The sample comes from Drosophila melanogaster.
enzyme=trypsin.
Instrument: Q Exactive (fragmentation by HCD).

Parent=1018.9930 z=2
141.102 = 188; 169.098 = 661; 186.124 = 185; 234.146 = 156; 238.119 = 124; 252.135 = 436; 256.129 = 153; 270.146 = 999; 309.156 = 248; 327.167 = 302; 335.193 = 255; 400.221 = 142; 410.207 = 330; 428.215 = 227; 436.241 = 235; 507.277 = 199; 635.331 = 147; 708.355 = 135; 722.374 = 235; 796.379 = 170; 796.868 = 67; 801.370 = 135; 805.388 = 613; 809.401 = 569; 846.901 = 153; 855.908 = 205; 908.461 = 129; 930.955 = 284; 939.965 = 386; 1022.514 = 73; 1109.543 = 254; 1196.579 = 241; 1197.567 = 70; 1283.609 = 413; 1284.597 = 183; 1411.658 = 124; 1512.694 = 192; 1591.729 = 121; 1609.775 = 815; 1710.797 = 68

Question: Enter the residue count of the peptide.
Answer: 22 residues long.

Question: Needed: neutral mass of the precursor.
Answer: The calculation (m/z − 1.00728) × 2 returns 2035.971 Da.

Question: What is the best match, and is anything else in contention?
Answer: SAPATPTQSSSNVSSGAATTSK
Probability correct: 99%

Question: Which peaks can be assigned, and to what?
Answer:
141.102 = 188 [internal AP-CO]; 169.098 = 661 [internal AP]; 186.124 = 185 [?]; 234.146 = 156 [y(2)]; 238.119 = 124 [b(3)-H2O]; 252.135 = 436 [internal PAT-H2O]; 256.129 = 153 [b(3)]; 270.146 = 999 [internal PAT]; 309.156 = 248 [b(4)-H2O]; 327.167 = 302 [b(4)]; 335.193 = 255 [y(3)]; 400.221 = 142 [a(5)]; 410.207 = 330 [b(5)-H2O]; 428.215 = 227 [b(5)]; 436.241 = 235 [y(4)]; 507.277 = 199 [y(5)]; 635.331 = 147 [y(7)]; 708.355 = 135 [?]; 722.374 = 235 [y(8)]; 796.379 = 170 [y(17)-H2O^2]; 796.868 = 67 [y(17)-NH3^2]; 801.370 = 135 [?]; 805.388 = 613 [y(17)^2]; 809.401 = 569 [y(9)]; 846.901 = 153 [y(18)-H2O^2]; 855.908 = 205 [y(18)^2]; 908.461 = 129 [y(10)]; 930.955 = 284 [y(20)-H2O^2]; 939.965 = 386 [y(20)^2]; 1022.514 = 73 [y(11)]; 1109.543 = 254 [y(12)]; 1196.579 = 241 [y(13)]; 1197.567 = 70 [?]; 1283.609 = 413 [y(14)]; 1284.597 = 183 [?]; 1411.658 = 124 [y(15)]; 1512.694 = 192 [?]; 1591.729 = 121 [?]; 1609.775 = 815 [y(17)]; 1710.797 = 68 [?]

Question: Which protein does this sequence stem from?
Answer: ATP-dependent helicase brm (brm, P25439), residues 1594 to 1615.

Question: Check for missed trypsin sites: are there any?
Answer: None present.

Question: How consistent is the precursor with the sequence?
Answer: The deviation from the calculated m/z of 1018.9902 is +2.8 ppm.